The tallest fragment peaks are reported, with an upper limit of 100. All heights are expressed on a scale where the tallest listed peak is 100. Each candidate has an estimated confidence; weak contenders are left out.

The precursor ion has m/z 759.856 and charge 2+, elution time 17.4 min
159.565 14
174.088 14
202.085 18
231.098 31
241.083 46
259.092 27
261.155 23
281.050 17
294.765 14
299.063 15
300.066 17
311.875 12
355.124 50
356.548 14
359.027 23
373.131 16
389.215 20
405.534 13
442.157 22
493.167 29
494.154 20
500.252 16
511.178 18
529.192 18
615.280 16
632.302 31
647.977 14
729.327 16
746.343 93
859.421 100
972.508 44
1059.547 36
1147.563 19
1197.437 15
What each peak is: [(261.155, "y2+ +NK"), (389.215, "y3+ +Q"), (632.302, "y5+ +NE"), (746.343, "y6+ +N"), (859.421, "y7+ +I"), (972.508, "y8+ +I"), (1059.547, "y9+ +S"), (259.092, "b2+ +EE"), (373.131, "b3+ +N"), (500.252, "y4-H2O+"), (615.280, "y5-NH3+"), (729.327, "y6-NH3+"), (241.083, "b2-H2O+"), (355.124, "b3-H2O+"), (442.157, "b4-H2O+"), (529.192, "b5-H2O+"), (231.098, "a2+")]
Candidate: EENSSIINNEQNK
Confidence in the match: confident, 99%
Alternative assignments: nothing close
Molecular formula: C60H99N19O27
Share of listed intensity explained: 68%
Bond coverage: 9 of 12
Measured neutral mass: 1517.697 Da

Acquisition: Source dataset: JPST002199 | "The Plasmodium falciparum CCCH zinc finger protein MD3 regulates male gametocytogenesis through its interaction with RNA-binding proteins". BioID proximity labelling in gametocytes, streptavidin enrichment of biotinylated proteins, then LC-MS/MS proteomics. Conditions of this sample: organism: Plasmodium falciparum. Cleaved with trypsin. Fragmentation type: HCD.